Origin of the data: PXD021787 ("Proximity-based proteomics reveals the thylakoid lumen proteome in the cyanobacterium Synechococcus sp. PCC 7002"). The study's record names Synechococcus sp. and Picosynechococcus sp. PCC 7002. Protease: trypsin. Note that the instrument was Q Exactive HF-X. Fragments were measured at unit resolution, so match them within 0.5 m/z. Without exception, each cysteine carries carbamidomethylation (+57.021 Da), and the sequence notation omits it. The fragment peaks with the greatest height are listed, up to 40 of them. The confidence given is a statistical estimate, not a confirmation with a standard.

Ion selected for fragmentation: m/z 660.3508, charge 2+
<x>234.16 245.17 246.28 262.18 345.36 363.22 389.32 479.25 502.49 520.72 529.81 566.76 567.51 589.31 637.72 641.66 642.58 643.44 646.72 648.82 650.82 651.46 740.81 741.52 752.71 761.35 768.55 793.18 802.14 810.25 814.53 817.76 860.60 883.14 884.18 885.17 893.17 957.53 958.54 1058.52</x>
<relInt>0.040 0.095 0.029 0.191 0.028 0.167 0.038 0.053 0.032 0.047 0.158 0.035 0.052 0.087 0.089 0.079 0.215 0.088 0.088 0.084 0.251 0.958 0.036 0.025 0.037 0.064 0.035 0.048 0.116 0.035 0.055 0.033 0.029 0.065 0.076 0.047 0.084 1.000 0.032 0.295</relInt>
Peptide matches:
1) NFTPVTASIVDR (99%)
Elemental formula: C58H94N16O19; Calculated monoisotopic mass: 1318.6881 Da; Precursor mass error: -0.8 ppm; Matched intensity: 65%; Bond coverage: 7 of 11; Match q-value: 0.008; Source protein: Light-independent protochlorophyllide reductase subunit B (chlB, B1XP49); Residues: 51-62
Ion assignments: 234.16: a2 | 245.17: b2-NH3 | 262.18: b2 | 363.22: b3 | 389.32: y3 | 479.25: y9^2 | 502.49: y4 | 529.81: y10^2 | 589.31: y5 | 651.46: p-H2O^2 | 761.35: y7 | 860.60: y8 | 957.53: y9 | 958.54: y9+i | 1058.52: y10